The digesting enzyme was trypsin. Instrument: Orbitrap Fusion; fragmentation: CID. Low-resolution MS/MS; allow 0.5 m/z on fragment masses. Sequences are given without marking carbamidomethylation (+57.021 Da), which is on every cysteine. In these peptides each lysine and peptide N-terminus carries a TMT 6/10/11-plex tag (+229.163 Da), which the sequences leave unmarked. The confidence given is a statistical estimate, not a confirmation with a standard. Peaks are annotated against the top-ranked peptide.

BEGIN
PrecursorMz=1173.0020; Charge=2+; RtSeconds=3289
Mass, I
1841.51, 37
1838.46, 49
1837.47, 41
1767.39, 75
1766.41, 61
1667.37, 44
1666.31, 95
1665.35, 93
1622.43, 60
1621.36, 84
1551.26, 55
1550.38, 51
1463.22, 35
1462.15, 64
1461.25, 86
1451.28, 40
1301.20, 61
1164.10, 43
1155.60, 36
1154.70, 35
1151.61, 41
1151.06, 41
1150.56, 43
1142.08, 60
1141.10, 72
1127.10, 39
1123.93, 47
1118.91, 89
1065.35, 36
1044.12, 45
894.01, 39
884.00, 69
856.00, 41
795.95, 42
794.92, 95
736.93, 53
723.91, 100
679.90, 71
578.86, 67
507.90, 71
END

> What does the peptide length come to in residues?
Its length is 19 residues.

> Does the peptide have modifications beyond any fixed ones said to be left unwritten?
No, none.

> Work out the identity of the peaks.
b(2) 507.90, b(3) 578.86, b(4) 679.90, y(7) 723.91, b(5) 736.93, y(8) 794.92, y(8) iso1 795.95, b(6) 884.00, y(9) 894.01, b(7) 1044.12, y(11) 1141.10, y(11) iso1 1142.08, y(12) 1301.20, b(10) 1451.28, y(13) 1461.25, y(13) iso1 1462.15, b(11) 1550.38, b(11) iso1 1551.26, b(12) 1621.36, b(12) iso1 1622.43, y(15) 1665.35, y(15) iso1 1666.31, y(16) 1766.41, y(16) iso1 1767.39, y(17) 1837.47, y(17) iso1 1838.46, b(14) 1841.51

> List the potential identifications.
{"DYATGFCCSCVAGYTGNGR": "99%"}

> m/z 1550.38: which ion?
Ion b(11) is the peak at m/z 1550.38: the first 11 residues (DYATGFCCSCV), charge 1+.

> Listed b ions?
b2, b3, b4, b5, b6, b7, b10, b11, b12 and b14.

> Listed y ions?
y7, y8, y9, y11, y12, y13, y15, y16 and y17.